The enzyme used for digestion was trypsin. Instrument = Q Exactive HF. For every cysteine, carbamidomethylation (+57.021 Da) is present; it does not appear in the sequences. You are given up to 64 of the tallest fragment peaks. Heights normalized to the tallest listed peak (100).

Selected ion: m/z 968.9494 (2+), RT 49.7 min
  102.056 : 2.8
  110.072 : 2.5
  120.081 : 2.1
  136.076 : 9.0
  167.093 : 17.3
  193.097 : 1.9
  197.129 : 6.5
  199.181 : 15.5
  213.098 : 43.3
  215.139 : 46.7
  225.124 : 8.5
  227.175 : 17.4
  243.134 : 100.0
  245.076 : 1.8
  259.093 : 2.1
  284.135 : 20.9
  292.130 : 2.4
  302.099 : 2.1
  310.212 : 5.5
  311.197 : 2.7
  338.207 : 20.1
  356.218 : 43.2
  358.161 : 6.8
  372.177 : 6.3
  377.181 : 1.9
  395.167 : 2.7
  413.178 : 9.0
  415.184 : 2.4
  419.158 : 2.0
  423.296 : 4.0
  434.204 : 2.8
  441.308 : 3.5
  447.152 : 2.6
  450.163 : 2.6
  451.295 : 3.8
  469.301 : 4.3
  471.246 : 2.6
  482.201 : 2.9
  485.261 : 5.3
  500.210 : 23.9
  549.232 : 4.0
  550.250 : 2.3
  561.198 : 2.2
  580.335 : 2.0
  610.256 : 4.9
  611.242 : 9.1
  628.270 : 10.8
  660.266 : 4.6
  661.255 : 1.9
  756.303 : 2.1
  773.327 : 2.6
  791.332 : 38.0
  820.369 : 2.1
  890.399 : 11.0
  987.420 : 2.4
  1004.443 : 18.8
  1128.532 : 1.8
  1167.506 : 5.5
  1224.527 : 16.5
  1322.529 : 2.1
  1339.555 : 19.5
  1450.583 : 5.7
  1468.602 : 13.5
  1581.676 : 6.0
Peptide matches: {"ELLLEDGYNVYQSEAHG": "99%"}
PTMs: none | Elemental formula: C85H125N21O31 | Monoisotopic mass: 1935.8850 Da | Backbone bonds with an ion: 14 of 16 | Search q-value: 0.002 | Observed mass: 1935.884 Da | Peptide ends: one end was not made by the enzyme | Stretches of unproven order: E1-L2, H16-G17
What each peak is:
a1	102.056
H immonium	110.072
Y immonium	136.076
internal LL-CO	199.181
y2	213.098
a2	215.139
b2-H2O	225.124
internal LL	227.175
b2	243.134
internal ED	245.076
y3	284.135
internal YQ	292.130
internal EDG	302.099
b3-H2O	338.207
b3	356.218
internal LED	358.161
internal YNV	377.181
y4-H2O	395.167
y4	413.178
internal LEDG	415.184
internal GYNV	434.204
a4	441.308
internal DGYN	450.163
b4-H2O	451.295
b4	469.301
internal LLED	471.246
y5-H2O	482.201
y5	500.210
b5-H2O	580.335
y6-H2O	610.256
y6-NH3	611.242
y6	628.270
y7-H2O	773.327
y7	791.332
y8	890.399
y9-NH3	987.420
y9	1004.443
y10	1167.506
y11	1224.527
y12-NH3	1322.529
y12	1339.555
y13-H2O	1450.583
y13	1468.602
y14	1581.676